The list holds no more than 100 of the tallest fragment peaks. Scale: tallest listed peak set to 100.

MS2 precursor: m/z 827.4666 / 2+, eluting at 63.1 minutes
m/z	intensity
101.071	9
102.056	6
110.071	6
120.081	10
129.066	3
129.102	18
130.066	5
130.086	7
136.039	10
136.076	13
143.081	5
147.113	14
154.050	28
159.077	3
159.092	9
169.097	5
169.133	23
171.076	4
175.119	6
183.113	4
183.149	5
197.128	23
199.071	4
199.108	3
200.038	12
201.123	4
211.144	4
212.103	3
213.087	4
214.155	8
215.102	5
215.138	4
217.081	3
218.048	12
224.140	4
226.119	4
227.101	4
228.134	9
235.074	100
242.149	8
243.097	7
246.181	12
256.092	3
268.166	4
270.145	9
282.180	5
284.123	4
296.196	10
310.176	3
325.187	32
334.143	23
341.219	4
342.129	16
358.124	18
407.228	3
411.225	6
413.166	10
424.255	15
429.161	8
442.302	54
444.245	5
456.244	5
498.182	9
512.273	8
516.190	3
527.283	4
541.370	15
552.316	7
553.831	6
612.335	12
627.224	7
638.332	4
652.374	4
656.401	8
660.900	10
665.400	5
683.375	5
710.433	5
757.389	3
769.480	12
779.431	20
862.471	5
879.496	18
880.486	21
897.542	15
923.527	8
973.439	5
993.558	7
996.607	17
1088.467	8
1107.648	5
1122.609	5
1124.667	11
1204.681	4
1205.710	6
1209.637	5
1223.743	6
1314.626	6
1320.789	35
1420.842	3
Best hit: SM[Oxidation]VPVQVQLDVPVVK
Match confidence: firm
Molecular formula: C74H128N18O22S
Calculated mass: 1652.9171 Da
Error: +0.9 ppm
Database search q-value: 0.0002
Source protein: Regulator of chromosome condensation (RCC1, P18754)
Order not fixed by the main ion series: S1-M2, P12-V13
Labelled peaks:
| m/z | ion |
|---|---|
| 101.071 | imm. Q |
| 129.102 | y1-H2O |
| 130.086 | y1-NH3 |
| 147.113 | y1 |
| 171.076 | b2-CH4SO |
| 235.074 | b2 |
| 246.181 | y2 |
| 270.145 | b3-CH4SO |
| 296.196 | VPV internal |
| 325.187 | PVQ internal |
| 334.143 | b3 |
| 341.219 | VQL internal |
| 411.225 | DVPV internal |
| 424.255 | VPVQ internal |
| 442.302 | y4 |
| 456.244 | VQLD internal |
| 541.370 | y5 |
| 552.316 | PVQVQ internal |
| 553.831 | y10-H2O²⁺ |
| 656.401 | y6 |
| 660.900 | y12²⁺ |
| 665.400 | PVQVQL internal |
| 710.433 | y13²⁺ |
| 757.389 | b7 |
| 769.480 | y7 |
| 897.542 | y8 |
| 996.607 | y9 |
| 1107.648 | y10-NH3 |
| 1124.667 | y10 |
| 1223.743 | y11 |
| 1320.789 | y12 |

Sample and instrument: The origin of the sample is Homo sapiens. Protease for the digest: trypsin. Spectra were recorded on Q Exactive using HCD fragmentation.